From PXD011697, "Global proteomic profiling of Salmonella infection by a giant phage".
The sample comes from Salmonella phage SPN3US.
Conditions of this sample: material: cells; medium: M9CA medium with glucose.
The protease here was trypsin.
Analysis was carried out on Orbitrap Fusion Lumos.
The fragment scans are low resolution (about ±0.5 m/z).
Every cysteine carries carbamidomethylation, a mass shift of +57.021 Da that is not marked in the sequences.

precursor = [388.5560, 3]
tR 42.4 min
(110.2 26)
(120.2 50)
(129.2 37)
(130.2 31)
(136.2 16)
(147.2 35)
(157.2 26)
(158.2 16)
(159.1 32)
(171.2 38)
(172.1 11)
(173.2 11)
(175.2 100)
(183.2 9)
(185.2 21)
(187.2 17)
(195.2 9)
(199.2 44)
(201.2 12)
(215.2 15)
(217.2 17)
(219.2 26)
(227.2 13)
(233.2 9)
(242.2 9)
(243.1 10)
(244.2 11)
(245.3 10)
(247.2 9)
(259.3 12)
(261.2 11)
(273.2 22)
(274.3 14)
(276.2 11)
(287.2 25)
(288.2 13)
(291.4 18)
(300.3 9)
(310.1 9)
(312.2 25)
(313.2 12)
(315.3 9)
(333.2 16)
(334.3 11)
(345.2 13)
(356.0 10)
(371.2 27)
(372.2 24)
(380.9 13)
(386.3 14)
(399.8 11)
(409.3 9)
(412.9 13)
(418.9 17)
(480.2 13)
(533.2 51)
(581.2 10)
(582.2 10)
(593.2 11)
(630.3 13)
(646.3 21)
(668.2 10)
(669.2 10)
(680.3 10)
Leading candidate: VVIAISPGDHR - strong
PTMs: none | Chemical formula: C51H86N16O15 | Explained intensity: 26% | Cleavages seen: 4 of 10 | Measured neutral mass: 1162.646 Da
Fragment ions: {"y1": 175.2, "y5": 581.2, "y5²⁺": 291.4, "y10²⁺": 533.2, "b2": 199.2, "a2": 171.2, "y2 or b3": 312.2, "Imm-H": 110.2}